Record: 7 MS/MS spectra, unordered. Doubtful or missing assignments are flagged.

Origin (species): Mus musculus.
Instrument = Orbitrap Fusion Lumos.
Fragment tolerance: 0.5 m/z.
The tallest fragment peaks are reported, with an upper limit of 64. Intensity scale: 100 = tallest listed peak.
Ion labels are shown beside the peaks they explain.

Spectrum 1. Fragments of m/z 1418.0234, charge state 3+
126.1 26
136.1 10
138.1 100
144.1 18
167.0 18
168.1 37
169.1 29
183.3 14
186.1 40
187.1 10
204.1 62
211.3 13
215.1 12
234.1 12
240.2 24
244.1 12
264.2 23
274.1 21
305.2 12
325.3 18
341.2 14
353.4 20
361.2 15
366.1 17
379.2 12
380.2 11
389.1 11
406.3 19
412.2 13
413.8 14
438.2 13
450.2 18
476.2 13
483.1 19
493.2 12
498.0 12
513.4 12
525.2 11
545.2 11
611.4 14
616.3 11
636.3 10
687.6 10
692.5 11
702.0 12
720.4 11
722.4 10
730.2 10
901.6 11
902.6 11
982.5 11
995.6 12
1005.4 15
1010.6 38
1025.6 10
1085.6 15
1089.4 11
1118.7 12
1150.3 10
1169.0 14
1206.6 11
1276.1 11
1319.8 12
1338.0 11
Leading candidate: unidentified
Neutral mass: 4251.048 Da

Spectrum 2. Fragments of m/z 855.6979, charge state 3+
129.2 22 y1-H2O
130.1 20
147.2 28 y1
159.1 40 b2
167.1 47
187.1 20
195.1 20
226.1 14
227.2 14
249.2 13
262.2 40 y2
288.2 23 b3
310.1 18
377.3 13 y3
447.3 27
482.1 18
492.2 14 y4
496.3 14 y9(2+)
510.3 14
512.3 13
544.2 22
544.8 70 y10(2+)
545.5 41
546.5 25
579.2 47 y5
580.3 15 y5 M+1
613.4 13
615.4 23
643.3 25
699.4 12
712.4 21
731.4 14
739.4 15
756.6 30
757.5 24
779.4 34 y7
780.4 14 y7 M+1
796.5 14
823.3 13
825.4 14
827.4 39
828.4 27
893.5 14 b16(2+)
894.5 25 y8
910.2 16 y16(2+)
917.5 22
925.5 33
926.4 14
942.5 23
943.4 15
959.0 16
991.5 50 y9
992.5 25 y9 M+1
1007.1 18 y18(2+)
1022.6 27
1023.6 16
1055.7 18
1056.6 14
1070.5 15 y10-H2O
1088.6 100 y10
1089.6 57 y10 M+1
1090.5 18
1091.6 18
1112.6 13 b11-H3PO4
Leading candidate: TGEPS(+79.97)PPHDVLHEPPDTVSDDDK as its M+1 isotope
Confidence: 99%
Alternatives: none found
Protein: RalA-binding protein 1 (Ralbp1, Q62172)
Neutral mass: 2564.072 Da (M+1 peak)

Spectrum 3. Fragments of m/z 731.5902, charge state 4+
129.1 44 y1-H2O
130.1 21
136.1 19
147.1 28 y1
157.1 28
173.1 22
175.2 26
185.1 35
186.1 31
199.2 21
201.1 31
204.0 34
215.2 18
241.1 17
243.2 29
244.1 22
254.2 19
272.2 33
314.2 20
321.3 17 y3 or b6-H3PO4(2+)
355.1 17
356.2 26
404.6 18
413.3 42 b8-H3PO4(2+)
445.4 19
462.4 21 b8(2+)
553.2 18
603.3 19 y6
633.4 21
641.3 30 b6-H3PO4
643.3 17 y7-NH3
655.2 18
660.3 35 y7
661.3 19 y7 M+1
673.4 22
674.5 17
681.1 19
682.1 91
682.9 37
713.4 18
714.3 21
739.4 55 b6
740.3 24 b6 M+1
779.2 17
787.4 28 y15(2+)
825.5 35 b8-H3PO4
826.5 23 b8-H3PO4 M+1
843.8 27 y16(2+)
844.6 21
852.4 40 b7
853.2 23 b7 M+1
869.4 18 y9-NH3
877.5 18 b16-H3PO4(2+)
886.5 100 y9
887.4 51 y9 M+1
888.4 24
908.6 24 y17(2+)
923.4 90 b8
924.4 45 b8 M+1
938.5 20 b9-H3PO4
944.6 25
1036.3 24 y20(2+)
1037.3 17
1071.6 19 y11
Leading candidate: T(+79.97)RASNELALAELEEDEGKPEGPANSSK as its M+1 isotope
Confidence: 75%
Alternatives: TRAS(+79.97)NELALAELEEDEGKPEGPANSSK as its M+1 isotope 25%
The doubt is over which residue is modified.
Protein: Ras-related protein Rab-15 (Rab15, Q8K386)
Neutral mass: 2922.332 Da (M+1 peak)

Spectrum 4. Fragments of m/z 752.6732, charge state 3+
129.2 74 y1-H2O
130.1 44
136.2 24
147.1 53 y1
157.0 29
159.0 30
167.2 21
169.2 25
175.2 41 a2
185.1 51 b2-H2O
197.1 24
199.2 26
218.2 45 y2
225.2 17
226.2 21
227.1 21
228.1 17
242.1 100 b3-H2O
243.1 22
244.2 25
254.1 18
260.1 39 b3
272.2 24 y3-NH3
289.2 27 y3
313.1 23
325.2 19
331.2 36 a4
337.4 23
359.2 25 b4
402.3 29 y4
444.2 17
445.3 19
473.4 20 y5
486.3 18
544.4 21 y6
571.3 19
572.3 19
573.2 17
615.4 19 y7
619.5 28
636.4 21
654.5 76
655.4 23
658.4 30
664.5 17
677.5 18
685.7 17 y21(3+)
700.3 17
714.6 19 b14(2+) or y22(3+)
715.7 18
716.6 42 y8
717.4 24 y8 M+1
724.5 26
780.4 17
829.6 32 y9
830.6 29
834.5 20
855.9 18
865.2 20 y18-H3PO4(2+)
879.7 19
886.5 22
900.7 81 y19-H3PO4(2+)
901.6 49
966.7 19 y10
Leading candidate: DSGVAS(+79.97)TEDSSSSHITAAALAAK
Confidence: 45%
Alternatives: DSGVAST(+79.97)EDSSSSHITAAALAAK 15%; DSGVASTEDSS(+79.97)SSHITAAALAAK 10%; DSGVASTEDSSS(+79.97)SHITAAALAAK 10%
The doubt is over which residue is modified.
Neutral mass: 2254.998 Da

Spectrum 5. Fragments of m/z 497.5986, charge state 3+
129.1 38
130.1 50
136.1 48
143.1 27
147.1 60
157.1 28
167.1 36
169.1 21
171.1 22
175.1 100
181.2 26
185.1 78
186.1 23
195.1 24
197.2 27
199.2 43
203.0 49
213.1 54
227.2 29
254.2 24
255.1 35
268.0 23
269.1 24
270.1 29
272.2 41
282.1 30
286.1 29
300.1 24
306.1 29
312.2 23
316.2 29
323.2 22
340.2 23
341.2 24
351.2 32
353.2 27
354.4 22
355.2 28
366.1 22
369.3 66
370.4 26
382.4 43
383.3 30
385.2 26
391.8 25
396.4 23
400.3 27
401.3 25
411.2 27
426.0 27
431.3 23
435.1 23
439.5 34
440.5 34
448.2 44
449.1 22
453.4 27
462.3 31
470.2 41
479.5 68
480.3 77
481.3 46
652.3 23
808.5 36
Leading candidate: no reliable match
Neutral mass: 1489.774 Da

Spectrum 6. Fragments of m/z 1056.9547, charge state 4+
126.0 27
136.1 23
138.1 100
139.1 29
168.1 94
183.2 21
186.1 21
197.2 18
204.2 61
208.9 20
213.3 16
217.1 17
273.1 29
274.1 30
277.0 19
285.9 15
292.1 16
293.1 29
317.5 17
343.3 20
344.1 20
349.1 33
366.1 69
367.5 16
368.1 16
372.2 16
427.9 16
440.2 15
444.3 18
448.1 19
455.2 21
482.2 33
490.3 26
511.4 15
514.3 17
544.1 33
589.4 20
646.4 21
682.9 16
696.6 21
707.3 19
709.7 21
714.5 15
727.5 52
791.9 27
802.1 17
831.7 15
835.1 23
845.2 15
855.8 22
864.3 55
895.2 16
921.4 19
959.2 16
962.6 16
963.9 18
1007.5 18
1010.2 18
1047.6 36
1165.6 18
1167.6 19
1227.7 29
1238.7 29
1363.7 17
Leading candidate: unknown
Neutral mass: 4223.790 Da

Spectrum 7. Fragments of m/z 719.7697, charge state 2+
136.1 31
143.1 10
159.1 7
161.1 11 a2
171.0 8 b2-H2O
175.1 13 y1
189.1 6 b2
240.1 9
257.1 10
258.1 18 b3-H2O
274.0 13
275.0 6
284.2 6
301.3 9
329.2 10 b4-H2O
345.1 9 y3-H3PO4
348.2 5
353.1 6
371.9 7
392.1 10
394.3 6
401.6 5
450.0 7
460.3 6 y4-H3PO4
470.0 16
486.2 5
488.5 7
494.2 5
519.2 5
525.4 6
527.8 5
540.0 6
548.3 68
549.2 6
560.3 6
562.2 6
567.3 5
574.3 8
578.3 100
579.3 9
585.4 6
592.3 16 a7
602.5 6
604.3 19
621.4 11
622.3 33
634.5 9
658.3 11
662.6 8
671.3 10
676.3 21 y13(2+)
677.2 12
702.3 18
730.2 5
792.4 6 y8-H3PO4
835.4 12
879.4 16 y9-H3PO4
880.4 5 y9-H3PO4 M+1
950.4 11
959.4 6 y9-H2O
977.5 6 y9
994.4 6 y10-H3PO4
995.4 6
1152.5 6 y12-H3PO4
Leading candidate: STSADSASSSDTS(+79.97)R
Confidence: 60%
Alternatives: STSADSASSSDT(+79.97)SR 25%; STSADSASS(+79.97)SDTSR 5%; STSADSASSS(+79.97)DTSR 5%
The doubt is over which residue is modified.
Protein: Serine/arginine repetitive matrix protein 2 (Srrm2, Q8BTI8)
Neutral mass: 1437.525 Da